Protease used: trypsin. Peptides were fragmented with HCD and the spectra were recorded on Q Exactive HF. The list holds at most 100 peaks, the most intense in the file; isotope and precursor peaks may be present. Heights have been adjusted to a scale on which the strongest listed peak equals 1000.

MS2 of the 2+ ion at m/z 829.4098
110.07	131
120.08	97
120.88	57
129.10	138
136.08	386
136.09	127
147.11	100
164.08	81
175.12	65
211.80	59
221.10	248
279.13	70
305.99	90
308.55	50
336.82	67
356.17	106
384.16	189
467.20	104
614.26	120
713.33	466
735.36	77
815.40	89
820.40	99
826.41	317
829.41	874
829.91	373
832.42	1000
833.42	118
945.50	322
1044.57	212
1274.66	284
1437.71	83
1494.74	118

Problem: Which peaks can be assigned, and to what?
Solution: 110.07 = H immonium | 120.08 = F immonium | 136.08 = Y immonium | 136.09 = a1 | 164.08 = b1 | 175.12 = y1 | 221.10 = b2 | 356.17 = a3 | 384.16 = b3 | 467.20 = b4-18 | 614.26 = b5 | 713.33 = b6 | 735.36 = y6 | 815.40 = y7-17 | 826.41 = b7 | 829.41 = precursor^2 | 829.91 = precursor^2 M+1 | 832.42 = y7 | 833.42 = y7 M+1 | 945.50 = y8 | 1044.57 = y9 | 1274.66 = y11 | 1437.71 = y12 | 1494.74 = y13

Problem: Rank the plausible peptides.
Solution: [Delta:H(2)C(2)]-HGYTEVLPPFMANR [90%]

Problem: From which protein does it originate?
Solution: Serine--tRNA ligase (serS1, Q18C97), residues 189 to 202.

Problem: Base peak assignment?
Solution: That peak, m/z 832.42, is y7: the last 7 residues (PPFMANR), charge 1+.

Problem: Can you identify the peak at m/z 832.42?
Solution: The signal at m/z 832.42 corresponds to y7, namely the last 7 residues (PPFMANR), charge 1+.